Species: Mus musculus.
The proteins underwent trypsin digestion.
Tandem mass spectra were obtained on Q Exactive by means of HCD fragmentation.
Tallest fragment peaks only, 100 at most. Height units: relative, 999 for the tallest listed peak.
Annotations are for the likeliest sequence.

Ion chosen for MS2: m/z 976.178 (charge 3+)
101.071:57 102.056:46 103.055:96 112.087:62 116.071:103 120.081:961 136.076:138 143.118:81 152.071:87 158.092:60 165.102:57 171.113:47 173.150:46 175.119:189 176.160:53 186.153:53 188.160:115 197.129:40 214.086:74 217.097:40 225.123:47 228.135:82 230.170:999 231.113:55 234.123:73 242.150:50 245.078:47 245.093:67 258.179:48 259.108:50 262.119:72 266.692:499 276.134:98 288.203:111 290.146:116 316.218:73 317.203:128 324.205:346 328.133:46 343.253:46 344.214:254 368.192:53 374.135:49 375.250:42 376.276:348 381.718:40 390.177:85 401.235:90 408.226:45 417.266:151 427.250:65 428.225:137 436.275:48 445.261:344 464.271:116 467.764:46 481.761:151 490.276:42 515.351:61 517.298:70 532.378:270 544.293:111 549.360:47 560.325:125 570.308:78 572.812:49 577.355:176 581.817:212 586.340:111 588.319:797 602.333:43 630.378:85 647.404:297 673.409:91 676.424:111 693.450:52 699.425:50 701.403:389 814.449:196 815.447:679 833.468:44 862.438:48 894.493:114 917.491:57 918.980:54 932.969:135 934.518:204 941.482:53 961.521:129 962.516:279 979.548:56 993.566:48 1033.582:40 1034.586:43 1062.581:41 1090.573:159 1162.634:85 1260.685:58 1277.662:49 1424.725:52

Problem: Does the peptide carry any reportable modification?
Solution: Yep: a TMT 6/10/11-plex tag on the N-terminus, methylation on E3 and a TMT 6/10/11-plex tag on K21.

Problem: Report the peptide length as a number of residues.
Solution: Residues: 21.

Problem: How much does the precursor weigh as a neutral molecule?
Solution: 2925.512 Da; that is (m/z − 1.00728) times 3.

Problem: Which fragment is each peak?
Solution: 376.276 (y1 +K(+229.16)), 532.378 (y2 +R), 266.692 (y2²⁺), 647.404 (y3 +D), 324.205 (y3²⁺), 381.718 (y4²⁺ +D), 833.468 (y5 +A), 934.518 (y6 +T), 467.764 (y6²⁺), 1033.582 (y7 +V), 517.298 (y7²⁺), 1162.634 (y8 +E), 581.817 (y8²⁺), 1277.662 (y9 +D), 1424.725 (y10 +F), 862.438 (y13²⁺ +GIE), 918.980 (y14²⁺ +L), 344.214 (b1 +(+229.16)-N), 445.261 (b2 +T), 588.319 (b3 +E(+14.02)), 701.403 (b4 +I), 815.447 (b5 +N), 962.516 (b6 +F), 1090.573 (b7 +Q), 1260.685 (b9 +LG), 515.351 (y2-NH3), 258.179 (y2-NH3²⁺), 630.378 (y3-NH3), 917.491 (y6-NH3), 572.812 (y8-H2O²⁺), 427.250 (b2-H2O), 570.308 (b3-H2O), 316.218 (a1), 417.266 (a2), 560.325 (a3), 673.409 (a4), 1062.581 (a7), 143.118 (LG-CO internal), 171.113 (LG internal), 228.135 (IN internal), 234.123 (NF-CO internal), 242.150 (QL internal), 245.078 (DE internal), 262.119 (NF internal), 276.134 (FQ internal), 390.177 (NFQ internal), 101.071 (imm(Q)), 102.056 (imm(E)), 112.087 (imm(R-NH3)), 120.081 (imm(F)), 230.170 (intact tag), 1034.586 (y7 iso1)

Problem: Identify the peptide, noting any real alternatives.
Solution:
1. (+229.16)-NTE(+14.02)INFQLGIEFDEVTADDRK(+229.16) 90%

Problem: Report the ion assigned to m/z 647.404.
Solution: The ion observed at m/z 647.404 is y3. It represents the last 3 residues (DRK), charge 1+.

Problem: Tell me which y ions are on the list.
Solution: y1, y2, y3, y4, y5, y6, y7, y8, y9, y10, y13 and y14.

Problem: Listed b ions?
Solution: b1, b2, b3, b4, b5, b6, b7 and b9.